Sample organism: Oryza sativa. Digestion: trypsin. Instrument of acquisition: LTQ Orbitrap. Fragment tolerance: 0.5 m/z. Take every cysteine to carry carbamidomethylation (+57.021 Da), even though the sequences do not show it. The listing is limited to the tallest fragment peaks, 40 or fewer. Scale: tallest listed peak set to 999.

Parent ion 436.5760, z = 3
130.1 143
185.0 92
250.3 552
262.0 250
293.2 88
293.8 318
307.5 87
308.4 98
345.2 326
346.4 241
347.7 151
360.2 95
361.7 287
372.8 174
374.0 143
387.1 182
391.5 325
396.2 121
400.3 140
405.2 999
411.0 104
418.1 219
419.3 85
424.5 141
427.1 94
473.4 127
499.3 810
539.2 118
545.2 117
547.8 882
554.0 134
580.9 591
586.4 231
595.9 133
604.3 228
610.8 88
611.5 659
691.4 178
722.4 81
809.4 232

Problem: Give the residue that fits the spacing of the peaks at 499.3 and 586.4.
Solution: The peaks are 87.1 apart, matching serine (S) with residue mass 87.0.

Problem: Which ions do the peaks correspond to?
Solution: 499.3 = y5; 250.3 = y5^2+; 586.4 = y6 +S; 293.8 = y6^2+; 387.1 = y7^2+ +W; 610.8 = y11^2+; 722.4 = b6; 361.7 = b6^2+; 809.4 = b7 +S; 405.2 = b7^2+; 130.1 = y1-NH3; 396.2 = b7-H2O^2+

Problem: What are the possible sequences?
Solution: SLHPTWSPAAIK
Certainty: very strong
Other candidates: -